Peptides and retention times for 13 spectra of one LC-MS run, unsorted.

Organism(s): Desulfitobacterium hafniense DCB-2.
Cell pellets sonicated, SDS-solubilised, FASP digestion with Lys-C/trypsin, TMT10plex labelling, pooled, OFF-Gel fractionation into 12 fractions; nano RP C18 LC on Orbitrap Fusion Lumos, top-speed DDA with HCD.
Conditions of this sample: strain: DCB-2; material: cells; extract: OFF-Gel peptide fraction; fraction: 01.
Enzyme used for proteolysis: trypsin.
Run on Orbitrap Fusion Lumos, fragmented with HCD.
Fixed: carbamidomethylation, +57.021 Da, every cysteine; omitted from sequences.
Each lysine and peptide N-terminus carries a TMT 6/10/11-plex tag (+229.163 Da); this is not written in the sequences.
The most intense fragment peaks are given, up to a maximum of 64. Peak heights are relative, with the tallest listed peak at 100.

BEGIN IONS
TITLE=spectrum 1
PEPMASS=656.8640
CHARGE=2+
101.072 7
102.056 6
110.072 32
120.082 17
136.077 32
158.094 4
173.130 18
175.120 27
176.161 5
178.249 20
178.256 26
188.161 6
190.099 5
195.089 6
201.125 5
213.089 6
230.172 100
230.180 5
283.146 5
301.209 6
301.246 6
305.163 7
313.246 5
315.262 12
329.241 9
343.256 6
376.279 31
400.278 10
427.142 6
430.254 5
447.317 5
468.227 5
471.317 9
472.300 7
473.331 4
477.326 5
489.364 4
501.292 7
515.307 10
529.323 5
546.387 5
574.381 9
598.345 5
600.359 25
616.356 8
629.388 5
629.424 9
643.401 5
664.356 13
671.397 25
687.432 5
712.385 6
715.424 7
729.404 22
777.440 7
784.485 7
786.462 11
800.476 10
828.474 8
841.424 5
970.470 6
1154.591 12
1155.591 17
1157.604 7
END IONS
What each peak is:
175.120: y(1)
712.385: y(6)
841.424: y(7)
970.470: y(8)
343.256: b(1)
472.300: b(2)
729.404: b(5)
828.474: b(6)
158.094: y(1)-17
305.163: y(2)-17
468.227: y(3)-17
315.262: a(1)
800.476: a(6)
102.056: immonium E
120.082: immonium F
136.077: immonium Y
230.172: tag ion
Suggested sequence: IEEAGVYFR
Confidence: near certain
RT: 86.3 min

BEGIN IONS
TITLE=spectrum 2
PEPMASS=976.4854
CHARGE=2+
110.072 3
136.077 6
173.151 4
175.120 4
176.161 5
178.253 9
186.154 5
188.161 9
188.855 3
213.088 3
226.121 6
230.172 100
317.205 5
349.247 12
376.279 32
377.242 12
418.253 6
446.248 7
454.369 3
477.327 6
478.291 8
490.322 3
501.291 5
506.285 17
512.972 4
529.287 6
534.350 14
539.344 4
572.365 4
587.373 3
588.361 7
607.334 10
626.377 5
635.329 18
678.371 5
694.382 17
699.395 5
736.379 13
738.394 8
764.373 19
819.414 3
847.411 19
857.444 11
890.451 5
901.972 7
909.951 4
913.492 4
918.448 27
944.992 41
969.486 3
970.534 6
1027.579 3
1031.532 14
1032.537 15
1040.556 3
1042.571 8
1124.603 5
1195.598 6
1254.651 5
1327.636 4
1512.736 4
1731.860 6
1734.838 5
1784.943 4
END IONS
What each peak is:
376.279: y(1)
477.327: y(2)
534.350: y(3)
694.382: y(4)
857.444: y(5)
970.534: y(6)
377.242: b(1)
506.285: b(2)
635.329: b(3)
764.373: b(4)
1124.603: y(8)-64
847.411: b(5)-64
918.448: b(6)-64
1031.532: b(7)-64
349.247: a(1)
478.291: a(2)
607.334: a(3)
736.379: a(4)
136.077: immonium Y
230.172: tag ion
1032.537: b(7)-64 M+1
Suggested sequence: FEEEM(ox)ALYCGTK
Confidence: near certain
RT: 85.1 min

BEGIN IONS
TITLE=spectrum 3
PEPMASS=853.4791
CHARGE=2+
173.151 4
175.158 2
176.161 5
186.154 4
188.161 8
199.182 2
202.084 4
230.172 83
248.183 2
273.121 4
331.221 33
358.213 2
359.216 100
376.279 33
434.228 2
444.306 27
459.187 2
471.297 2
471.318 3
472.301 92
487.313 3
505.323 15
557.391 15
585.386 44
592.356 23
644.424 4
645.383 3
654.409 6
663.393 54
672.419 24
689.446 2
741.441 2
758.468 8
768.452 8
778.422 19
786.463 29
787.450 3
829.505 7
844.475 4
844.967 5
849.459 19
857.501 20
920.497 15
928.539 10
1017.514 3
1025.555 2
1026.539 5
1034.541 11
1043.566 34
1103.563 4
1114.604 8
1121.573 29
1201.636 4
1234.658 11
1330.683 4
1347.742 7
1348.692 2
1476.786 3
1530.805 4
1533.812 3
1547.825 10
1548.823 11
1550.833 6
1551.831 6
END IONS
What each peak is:
376.279: y(1)
505.323: y(2)
592.356: y(3)
663.393: y(4)
778.422: y(5)
849.459: y(6)
920.497: y(7)
1034.541: y(8)
1121.573: y(9)
1234.658: y(10)
1347.742: y(11)
359.216: b(1)
472.301: b(2)
585.386: b(3)
672.419: b(4)
786.463: b(5)
857.501: b(6)
928.539: b(7)
1043.566: b(8)
1114.604: b(9)
1201.636: b(10)
1330.683: b(11)
487.313: y(2)-18
645.383: y(4)-18
1017.514: y(8)-17
1103.563: y(9)-18
654.409: b(4)-18
768.452: b(5)-18
1025.555: b(8)-18
1026.539: b(8)-17
331.221: a(1)
444.306: a(2)
557.391: a(3)
644.424: a(4)
758.468: a(5)
829.505: a(6)
844.475: parent-18(2+)
844.967: parent-17(2+)
202.084: internal-SN
273.121: internal-SNA
230.172: tag ion
Suggested sequence: ELISNAADASEK
Confidence: near certain
RT: 75.4 min

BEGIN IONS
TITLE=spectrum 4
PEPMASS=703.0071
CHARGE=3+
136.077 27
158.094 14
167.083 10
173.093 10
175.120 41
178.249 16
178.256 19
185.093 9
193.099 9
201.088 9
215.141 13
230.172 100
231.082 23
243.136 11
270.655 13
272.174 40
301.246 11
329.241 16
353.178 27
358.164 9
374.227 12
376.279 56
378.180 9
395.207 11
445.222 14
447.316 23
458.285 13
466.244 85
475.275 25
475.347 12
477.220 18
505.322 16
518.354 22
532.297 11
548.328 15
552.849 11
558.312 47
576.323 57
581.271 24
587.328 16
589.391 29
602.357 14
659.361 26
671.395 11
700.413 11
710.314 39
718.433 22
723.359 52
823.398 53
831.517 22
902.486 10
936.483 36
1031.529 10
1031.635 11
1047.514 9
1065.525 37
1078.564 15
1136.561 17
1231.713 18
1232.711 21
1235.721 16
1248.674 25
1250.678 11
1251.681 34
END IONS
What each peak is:
175.120: y(1)
395.207: y(3)
466.244: y(4)
581.271: y(5)
710.314: y(6)
823.398: y(7)
936.483: y(8)
1065.525: y(9)
1136.561: y(10)
374.227: b(2)
475.275: b(3)
576.323: b(4)
723.359: b(5)
158.094: y(1)-17
378.180: y(3)-17
1047.514: y(9)-18
558.312: b(4)-18
659.361: b(5)-64
548.328: a(4)
173.093: internal-TA
201.088: internal-AE
215.141: internal-EI-28
243.136: internal-EI
358.164: internal-LED
136.077: immonium Y
230.172: tag ion
Suggested sequence: GSTTM(ox)M(ox)TAEILEDAGYR
Confidence: near certain
RT: 85.8 min

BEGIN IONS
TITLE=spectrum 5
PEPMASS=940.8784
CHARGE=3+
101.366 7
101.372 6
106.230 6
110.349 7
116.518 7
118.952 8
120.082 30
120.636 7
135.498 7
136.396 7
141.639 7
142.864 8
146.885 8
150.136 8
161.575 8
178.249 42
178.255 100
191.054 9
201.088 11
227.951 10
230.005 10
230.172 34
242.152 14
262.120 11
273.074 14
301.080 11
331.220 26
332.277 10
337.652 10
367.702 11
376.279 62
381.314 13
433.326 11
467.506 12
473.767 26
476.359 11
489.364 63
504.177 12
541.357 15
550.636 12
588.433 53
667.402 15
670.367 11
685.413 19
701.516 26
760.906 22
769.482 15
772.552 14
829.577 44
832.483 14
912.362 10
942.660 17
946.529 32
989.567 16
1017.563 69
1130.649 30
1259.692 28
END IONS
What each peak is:
376.279: y(1)
489.364: y(2)
588.433: y(3)
701.516: y(4)
772.552: y(5)
829.577: y(6)
942.660: y(7)
331.220: b(1)
541.357: b(3)
685.413: b(5)
832.483: b(6)
946.529: b(8)
1017.563: b(9)
1130.649: b(10)
1259.692: b(11)
667.402: b(5)-18
989.567: a(9)
201.088: internal-AE
242.152: internal-GAL
262.120: internal-NF
120.082: immonium F
230.172: tag ion
Suggested sequence: TPLGSFGGALENFTGAELGAIVIK
Confidence: near certain
RT: 127.1 min

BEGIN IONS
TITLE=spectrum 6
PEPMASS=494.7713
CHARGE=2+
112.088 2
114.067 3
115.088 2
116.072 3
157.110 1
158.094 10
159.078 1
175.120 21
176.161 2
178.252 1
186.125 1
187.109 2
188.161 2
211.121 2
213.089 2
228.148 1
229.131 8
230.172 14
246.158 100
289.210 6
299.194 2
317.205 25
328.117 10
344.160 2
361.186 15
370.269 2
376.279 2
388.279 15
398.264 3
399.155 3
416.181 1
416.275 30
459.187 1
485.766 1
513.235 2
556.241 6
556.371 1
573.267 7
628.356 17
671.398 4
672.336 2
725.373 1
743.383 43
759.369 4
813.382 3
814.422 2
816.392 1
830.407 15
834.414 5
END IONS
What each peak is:
175.120: y(1)
246.158: y(2)
361.186: y(3)
573.267: y(5)
672.336: y(6)
317.205: b(1)
416.275: b(2)
628.356: b(4)
743.383: b(5)
814.422: b(6)
157.110: y(1)-18
158.094: y(1)-17
228.148: y(2)-18
229.131: y(2)-17
344.160: y(3)-17
459.187: y(4)-17
556.241: y(5)-17
398.264: b(2)-18
725.373: b(5)-18
289.210: a(1)
388.279: a(2)
485.766: parent-18(2+)
213.089: internal-PD
328.117: internal-PDD
399.155: internal-PDDA
112.088: immonium R-17
230.172: tag ion
Suggested sequence: SVPDDAR
Confidence: near certain
RT: 47.5 min

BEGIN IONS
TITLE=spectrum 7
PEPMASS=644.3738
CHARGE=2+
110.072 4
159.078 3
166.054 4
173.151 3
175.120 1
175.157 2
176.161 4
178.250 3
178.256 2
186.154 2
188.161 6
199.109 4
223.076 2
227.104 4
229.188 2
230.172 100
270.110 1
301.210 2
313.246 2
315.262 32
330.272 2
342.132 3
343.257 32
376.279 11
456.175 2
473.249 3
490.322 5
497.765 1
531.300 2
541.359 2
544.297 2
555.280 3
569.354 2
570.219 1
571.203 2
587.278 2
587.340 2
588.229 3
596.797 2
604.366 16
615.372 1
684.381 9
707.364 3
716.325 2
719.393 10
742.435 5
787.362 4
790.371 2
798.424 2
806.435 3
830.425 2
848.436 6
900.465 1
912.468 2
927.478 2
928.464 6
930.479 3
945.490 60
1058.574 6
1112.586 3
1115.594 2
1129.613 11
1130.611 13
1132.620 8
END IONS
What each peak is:
376.279: y(1)
490.322: y(2)
604.366: y(3)
719.393: y(4)
848.436: y(5)
945.490: y(6)
473.249: y(6)(2+)
343.257: b(1)
569.354: b(3)
684.381: b(4)
798.424: b(5)
912.468: b(6)
587.340: y(3)-17
830.425: y(5)-18
927.478: y(6)-18
928.464: y(6)-17
315.262: a(1)
541.359: a(3)
199.109: internal-PE-28
227.104: internal-PE
342.132: internal-PED
456.175: internal-PEDN
570.219: internal-PEDNN
230.172: tag ion
Suggested sequence: LPEDNNK
Confidence: near certain
RT: 63.6 min

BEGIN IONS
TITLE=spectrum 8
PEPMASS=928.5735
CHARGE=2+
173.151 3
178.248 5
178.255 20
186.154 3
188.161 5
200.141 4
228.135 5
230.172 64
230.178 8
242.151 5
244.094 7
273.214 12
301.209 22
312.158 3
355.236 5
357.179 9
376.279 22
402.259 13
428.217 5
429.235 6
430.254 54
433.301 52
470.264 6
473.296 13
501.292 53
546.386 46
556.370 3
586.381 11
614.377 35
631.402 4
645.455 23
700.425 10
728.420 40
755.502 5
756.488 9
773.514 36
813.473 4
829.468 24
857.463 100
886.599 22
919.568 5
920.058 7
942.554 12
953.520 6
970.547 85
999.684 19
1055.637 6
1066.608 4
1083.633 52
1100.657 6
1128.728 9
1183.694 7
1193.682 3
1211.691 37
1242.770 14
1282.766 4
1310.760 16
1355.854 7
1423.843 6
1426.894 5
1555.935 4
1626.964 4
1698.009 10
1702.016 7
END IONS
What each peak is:
376.279: y(1)
433.301: y(2)
546.386: y(3)
645.455: y(4)
773.514: y(5)
886.599: y(6)
999.684: y(7)
1128.728: y(8)
1242.770: y(9)
1355.854: y(10)
1426.894: y(11)
1555.935: y(12)
301.209: b(1)
430.254: b(2)
501.292: b(3)
614.377: b(4)
728.420: b(5)
857.463: b(6)
970.547: b(7)
1083.633: b(8)
1211.691: b(9)
1310.760: b(10)
1423.843: b(11)
756.488: y(5)-17
953.520: b(7)-17
1066.608: b(8)-17
1193.682: b(9)-18
273.214: a(1)
402.259: a(2)
473.296: a(3)
586.381: a(4)
700.425: a(5)
829.468: a(6)
942.554: a(7)
1055.637: a(8)
1183.694: a(9)
1282.766: a(10)
919.568: parent-18(2+)
920.058: parent-17(2+)
200.141: internal-LN-28
228.135: internal-LN
242.151: internal-IQ
244.094: internal-NE
355.236: internal-LIQ
357.179: internal-LNE
428.217: internal-EALN
470.264: internal-LNEL
230.172: tag ion
Suggested sequence: AEALNELIQVLGK
Confidence: near certain
RT: 124.7 min

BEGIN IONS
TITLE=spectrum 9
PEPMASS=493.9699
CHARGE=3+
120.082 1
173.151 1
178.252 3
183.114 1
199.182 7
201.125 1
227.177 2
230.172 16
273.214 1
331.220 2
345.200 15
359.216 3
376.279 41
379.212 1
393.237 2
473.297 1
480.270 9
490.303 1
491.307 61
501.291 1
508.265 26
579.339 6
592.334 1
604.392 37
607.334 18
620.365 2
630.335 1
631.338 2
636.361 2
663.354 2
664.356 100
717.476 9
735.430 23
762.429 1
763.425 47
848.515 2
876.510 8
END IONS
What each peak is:
376.279: y(1)
491.307: y(2)
604.392: y(3)
717.476: y(4)
345.200: b(1)
508.265: b(2)
607.334: b(3)
664.356: b(4)
763.425: b(5)
876.510: b(6)
473.297: y(2)-18
480.270: a(2)
579.339: a(3)
636.361: a(4)
735.430: a(5)
848.515: a(6)
199.182: internal-LL-28
227.177: internal-LL
230.172: tag ion
Suggested sequence: DYVGVLLDK
Confidence: near certain
RT: 101.7 min

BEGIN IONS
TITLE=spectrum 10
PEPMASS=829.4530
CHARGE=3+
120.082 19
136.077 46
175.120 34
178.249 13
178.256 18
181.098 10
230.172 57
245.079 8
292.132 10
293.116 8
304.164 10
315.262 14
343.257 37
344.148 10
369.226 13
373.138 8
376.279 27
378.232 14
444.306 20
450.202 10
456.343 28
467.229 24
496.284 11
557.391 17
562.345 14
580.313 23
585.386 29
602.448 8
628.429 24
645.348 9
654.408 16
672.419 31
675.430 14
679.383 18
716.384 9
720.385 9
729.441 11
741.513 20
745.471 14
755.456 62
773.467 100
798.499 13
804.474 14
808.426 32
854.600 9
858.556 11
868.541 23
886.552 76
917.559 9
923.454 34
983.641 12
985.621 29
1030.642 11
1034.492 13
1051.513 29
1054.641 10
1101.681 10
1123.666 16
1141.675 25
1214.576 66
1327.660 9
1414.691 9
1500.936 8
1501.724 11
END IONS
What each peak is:
175.120: y(1)
304.164: y(2)
467.229: y(3)
580.313: y(4)
679.383: y(5)
808.426: y(6)
923.454: y(7)
1051.513: y(8)
1214.576: y(9)
1327.660: y(10)
1414.691: y(11)
1501.724: y(12)
343.257: b(1)
456.343: b(2)
585.386: b(3)
672.419: b(4)
773.467: b(5)
886.552: b(6)
985.621: b(7)
450.202: y(3)-17
1034.492: y(8)-17
654.408: b(4)-18
755.456: b(5)-18
868.541: b(6)-18
1054.641: b(8)-18
1141.675: b(9)-18
315.262: a(1)
557.391: a(3)
745.471: a(5)
858.556: a(6)
245.079: internal-DE
292.132: internal-YQ
293.116: internal-YE
344.148: internal-DEV
373.138: internal-QDE
136.077: immonium Y
230.172: tag ion
Suggested sequence: LIESTLVSSIYQDEVIYER
Confidence: near certain
RT: 119.7 min

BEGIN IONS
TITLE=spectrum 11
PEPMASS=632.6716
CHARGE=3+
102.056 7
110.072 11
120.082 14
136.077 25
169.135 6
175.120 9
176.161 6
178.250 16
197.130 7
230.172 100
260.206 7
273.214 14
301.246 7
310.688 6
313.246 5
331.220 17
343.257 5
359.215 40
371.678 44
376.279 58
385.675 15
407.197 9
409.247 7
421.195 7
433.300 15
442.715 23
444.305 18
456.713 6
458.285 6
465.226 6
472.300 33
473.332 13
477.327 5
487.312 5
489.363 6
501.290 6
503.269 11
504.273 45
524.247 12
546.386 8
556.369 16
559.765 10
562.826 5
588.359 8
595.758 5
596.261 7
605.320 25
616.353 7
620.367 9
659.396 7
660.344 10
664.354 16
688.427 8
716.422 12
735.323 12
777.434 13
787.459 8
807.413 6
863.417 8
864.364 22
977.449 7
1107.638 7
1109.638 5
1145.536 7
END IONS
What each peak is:
376.279: y(1)
620.367: y(3)
310.688: y(3)(2+)
359.215: b(1)
735.323: b(4)
864.364: b(5)
977.449: b(6)
556.369: y(3)-64
716.422: y(4)-17
1145.536: b(8)-18
331.220: a(1)
102.056: immonium E
230.172: tag ion
Suggested sequence: ETCDEIVSLPM(ox)K
Confidence: near certain
RT: 86.3 min

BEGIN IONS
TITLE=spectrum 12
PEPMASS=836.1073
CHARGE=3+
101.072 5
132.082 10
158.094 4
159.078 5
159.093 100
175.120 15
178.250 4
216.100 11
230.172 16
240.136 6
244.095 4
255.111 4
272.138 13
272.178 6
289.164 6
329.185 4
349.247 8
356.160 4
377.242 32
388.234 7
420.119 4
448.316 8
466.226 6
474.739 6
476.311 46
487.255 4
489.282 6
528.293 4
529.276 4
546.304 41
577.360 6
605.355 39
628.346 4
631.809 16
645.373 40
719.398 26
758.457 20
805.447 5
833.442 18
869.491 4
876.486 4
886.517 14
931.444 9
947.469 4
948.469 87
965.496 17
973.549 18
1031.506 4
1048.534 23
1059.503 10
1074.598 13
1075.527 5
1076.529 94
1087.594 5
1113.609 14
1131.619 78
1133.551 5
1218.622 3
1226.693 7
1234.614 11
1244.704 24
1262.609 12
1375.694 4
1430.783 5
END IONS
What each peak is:
175.120: y(1)
289.164: y(2)
388.234: y(3)
489.282: y(4)
546.304: y(5)
645.373: y(6)
758.457: y(7)
886.517: y(8)
973.549: y(9)
1074.598: y(10)
1131.619: y(11)
1244.704: y(12)
1430.783: y(13)
377.242: b(1)
476.311: b(2)
605.355: b(3)
719.398: b(4)
833.442: b(5)
948.469: b(6)
1076.529: b(7)
1262.609: b(8)
1375.694: b(9)
158.094: y(1)-17
272.138: y(2)-17
528.293: y(5)-18
529.276: y(5)-17
628.346: y(6)-17
869.491: y(8)-17
1113.609: y(11)-18
1226.693: y(12)-18
931.444: b(6)-17
1059.503: b(7)-17
349.247: a(1)
448.316: a(2)
577.360: a(3)
805.447: a(5)
1048.534: a(7)
1234.614: a(8)
159.078: internal-GT
216.100: internal-SQ
244.095: internal-EN
329.185: internal-SQI
101.072: immonium Q
159.093: immonium W
230.172: tag ion
Suggested sequence: FVENNDQWLGTSQIVGTVNR
Confidence: near certain
RT: 101.9 min

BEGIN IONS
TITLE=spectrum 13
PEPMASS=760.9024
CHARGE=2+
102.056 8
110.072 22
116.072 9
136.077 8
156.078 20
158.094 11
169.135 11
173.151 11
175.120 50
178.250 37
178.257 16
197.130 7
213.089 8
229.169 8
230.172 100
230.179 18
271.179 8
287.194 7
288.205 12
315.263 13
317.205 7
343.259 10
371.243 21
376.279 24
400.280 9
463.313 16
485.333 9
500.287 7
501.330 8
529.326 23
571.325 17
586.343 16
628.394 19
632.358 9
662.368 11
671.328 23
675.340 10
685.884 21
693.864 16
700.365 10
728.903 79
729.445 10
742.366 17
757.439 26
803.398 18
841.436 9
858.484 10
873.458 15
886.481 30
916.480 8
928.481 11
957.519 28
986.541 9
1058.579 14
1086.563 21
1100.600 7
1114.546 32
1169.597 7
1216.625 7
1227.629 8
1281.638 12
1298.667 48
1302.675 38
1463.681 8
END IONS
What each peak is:
175.120: y(1)
288.205: y(2)
343.259: b(1)
400.280: b(2)
529.326: b(3)
628.394: b(4)
757.439: b(5)
886.481: b(6)
957.519: b(7)
1086.563: b(8)
158.094: y(1)-17
271.179: y(2)-17
371.243: y(3)-64
500.287: y(4)-64
571.325: y(5)-64
700.365: y(6)-64
928.481: y(8)-64
1114.546: y(10)-64
1169.597: b(9)-64
315.263: a(1)
501.330: a(3)
729.445: a(5)
858.484: a(6)
728.903: parent-64(2+)
102.056: immonium E
230.172: tag ion
Suggested sequence: LGEVEEAEM(ox)LR
Confidence: near certain
RT: 82.3 min